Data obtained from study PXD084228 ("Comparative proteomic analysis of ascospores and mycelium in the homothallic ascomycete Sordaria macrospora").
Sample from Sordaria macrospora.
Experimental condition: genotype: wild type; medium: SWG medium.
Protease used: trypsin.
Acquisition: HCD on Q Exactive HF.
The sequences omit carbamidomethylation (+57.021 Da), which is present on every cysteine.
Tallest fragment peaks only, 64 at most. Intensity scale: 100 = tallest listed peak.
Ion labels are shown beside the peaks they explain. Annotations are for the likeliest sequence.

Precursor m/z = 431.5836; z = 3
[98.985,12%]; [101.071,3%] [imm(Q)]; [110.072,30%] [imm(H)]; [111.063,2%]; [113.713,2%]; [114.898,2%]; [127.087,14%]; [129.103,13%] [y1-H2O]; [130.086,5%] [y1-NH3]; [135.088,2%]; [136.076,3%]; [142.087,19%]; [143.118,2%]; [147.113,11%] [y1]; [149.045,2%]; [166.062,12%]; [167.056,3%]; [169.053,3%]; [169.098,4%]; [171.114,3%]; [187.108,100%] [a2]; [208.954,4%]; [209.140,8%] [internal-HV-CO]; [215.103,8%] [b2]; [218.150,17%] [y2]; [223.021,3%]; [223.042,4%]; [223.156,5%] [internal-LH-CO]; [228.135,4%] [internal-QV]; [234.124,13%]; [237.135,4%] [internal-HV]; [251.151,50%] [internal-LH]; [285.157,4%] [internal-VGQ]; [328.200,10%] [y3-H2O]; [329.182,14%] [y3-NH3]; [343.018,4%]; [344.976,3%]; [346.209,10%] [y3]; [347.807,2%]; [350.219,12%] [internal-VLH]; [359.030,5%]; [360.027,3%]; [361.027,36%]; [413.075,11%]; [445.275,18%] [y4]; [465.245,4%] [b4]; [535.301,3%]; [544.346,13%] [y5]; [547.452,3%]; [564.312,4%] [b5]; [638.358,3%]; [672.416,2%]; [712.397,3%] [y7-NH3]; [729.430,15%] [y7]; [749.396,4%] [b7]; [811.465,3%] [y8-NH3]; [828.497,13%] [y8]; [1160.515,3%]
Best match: DVLHVGQVVQAK
Match probability: 99%
Also possible: none found
Modifications: none
Calculated mass: 1291.7248 Da
Precursor mass error: +3.2 ppm
Explained intensity: 67%
Backbone bonds with an ion: 8 of 11
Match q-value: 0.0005
Precursor neutral mass: 1291.729 Da
Order taken from the database: D1-V2, L3-H4, G6-Q7